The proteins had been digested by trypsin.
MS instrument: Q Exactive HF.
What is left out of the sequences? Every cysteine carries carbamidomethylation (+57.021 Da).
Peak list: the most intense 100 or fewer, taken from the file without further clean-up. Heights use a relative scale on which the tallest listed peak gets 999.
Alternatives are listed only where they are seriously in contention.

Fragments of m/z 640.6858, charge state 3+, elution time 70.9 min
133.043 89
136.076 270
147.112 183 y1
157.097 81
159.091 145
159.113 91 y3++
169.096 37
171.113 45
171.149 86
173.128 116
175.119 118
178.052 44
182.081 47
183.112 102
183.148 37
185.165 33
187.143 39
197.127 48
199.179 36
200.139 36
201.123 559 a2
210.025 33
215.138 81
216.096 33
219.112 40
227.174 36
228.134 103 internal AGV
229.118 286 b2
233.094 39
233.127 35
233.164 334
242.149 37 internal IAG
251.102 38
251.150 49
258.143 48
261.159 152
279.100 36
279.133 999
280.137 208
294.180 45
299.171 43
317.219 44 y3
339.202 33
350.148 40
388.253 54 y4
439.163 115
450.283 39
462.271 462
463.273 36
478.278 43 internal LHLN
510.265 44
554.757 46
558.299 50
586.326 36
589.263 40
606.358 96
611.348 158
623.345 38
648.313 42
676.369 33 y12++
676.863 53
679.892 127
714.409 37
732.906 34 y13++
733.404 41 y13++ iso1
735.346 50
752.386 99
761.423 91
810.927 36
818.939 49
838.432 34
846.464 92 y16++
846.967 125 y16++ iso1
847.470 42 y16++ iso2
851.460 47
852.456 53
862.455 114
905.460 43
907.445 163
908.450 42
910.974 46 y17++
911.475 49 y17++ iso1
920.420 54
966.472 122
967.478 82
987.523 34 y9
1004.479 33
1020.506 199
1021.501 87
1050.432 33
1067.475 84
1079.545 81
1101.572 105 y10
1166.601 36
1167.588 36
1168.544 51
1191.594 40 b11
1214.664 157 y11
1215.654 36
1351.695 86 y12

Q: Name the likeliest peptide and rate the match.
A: VEAGVLHLNEEVEIAGLK
Probability: 0.99
Could also be: none in contention

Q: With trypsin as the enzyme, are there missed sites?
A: No missed cleavages.

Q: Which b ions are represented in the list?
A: b2 and b11.